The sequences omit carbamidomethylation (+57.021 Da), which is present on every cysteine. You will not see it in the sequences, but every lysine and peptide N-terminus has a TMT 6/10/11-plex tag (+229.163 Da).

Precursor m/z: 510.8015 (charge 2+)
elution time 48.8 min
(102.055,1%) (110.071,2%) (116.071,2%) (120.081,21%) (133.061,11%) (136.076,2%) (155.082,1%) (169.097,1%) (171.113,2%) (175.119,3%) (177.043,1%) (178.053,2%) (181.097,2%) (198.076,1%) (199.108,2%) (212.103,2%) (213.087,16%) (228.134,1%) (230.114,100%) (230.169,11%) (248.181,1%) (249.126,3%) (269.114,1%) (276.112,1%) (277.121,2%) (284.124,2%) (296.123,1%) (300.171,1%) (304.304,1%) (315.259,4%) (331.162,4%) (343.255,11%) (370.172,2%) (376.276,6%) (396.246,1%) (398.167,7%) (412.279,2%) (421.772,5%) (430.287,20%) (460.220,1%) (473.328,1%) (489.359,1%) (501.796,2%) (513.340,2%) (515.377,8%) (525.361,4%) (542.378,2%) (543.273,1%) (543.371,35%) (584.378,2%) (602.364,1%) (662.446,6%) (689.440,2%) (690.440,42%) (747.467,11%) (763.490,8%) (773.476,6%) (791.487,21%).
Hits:
1) LSIFTPN, firm, 99%
Backbone bonds with an ion: 6 of 6 | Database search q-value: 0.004 | Protein: DmX-like protein 1 (Dmxl1, A0A8I5ZU67) | Residues: 590-596 | Organism: Rattus norvegicus | Peptide ends: one end was not made by the enzyme | Order not shown by the fragments: none
Peak assignments:
133.061,y1
230.114,y2
331.162,y3
343.255,b1
430.287,b2
543.371,b3
690.440,b4
791.487,b5
212.103,y2-H2O
213.087,y2-NH3
460.220,y4-H2O
412.279,b2-H2O
525.361,b3-H2O
773.476,b5-H2O
315.259,a1
515.377,a3
662.446,a4
763.490,a5
501.796,parent-H2O^2+
171.113,int. TP-CO
181.097,int. TP-H2O
199.108,int. TP
120.081,imm(F)
230.169,tag ion

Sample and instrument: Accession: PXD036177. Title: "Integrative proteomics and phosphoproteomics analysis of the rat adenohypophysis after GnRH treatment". organism=Rattus norvegicus. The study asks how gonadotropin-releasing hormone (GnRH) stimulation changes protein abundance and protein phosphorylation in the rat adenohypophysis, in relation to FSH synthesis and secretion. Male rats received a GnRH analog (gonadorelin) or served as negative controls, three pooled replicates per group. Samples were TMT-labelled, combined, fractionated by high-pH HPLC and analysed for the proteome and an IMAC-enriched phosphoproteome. Sample details: material: adenohypophysis; multiplexed conditions: negative control and GnRH (gonadorelin) treated. Proteolysis was carried out with trypsin. How were the spectra acquired? On Q Exactive HF, using HCD.